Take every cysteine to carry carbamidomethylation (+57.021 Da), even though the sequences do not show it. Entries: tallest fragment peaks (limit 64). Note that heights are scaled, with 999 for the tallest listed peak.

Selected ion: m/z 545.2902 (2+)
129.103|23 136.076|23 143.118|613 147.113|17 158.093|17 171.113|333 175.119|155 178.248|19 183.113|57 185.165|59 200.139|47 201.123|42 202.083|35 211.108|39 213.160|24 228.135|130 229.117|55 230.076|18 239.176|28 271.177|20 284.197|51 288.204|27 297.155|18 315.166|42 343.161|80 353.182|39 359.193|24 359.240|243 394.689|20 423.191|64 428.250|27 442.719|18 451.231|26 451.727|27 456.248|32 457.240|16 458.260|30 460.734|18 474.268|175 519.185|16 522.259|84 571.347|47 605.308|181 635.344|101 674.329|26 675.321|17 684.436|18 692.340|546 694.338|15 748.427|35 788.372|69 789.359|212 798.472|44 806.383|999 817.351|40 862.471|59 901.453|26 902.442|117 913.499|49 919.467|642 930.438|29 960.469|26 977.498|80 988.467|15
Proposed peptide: AVINSMDAIR
Match confidence: very strong
Theoretical neutral mass: 1088.5648 Da
Precursor error: +0.9 ppm
Explained intensity: 79%
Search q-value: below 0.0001
Taxon: Moorella thermoacetica
Residues the ladder does not order: A1-V2
Peaks accounted for: [(143.118, "a2"), (158.093, "y1-NH3"), (171.113, "b2"), (175.119, "y1"), (185.165, "internal VI-CO"), (200.139, "internal IN-CO"), (202.083, "internal NS"), (213.160, "internal VI"), (228.135, "internal IN"), (271.177, "y2-NH3"), (284.197, "b3"), (288.204, "y2"), (297.155, "internal INS-H2O"), (315.166, "internal INS"), (359.240, "y3"), (394.689, "y7-H2O++"), (451.231, "y8-H2O++"), (451.727, "y8-NH3++"), (457.240, "y4-NH3"), (474.268, "y4"), (605.308, "y5"), (674.329, "y6-H2O"), (692.340, "y6"), (788.372, "y7-H2O"), (789.359, "y7-NH3"), (806.383, "y7"), (901.453, "y8-H2O"), (902.442, "y8-NH3"), (919.467, "y8")]
Likely interfering peptide: IDNLLVM(ox)EK (2+, m/z 545.80): y1 147.113, b2 229.117, b3 343.161, y3 423.191, b4 456.248, y4 522.259, y5 635.344, y6 748.427, y7 862.471, y8 977.498

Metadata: Sampled organism(s): Moorella thermoacetica ATCC 39073. The sample: strain: ATCC 39073. Proteolytic enzyme: trypsin. Run on Orbitrap Fusion Lumos, fragmented with HCD.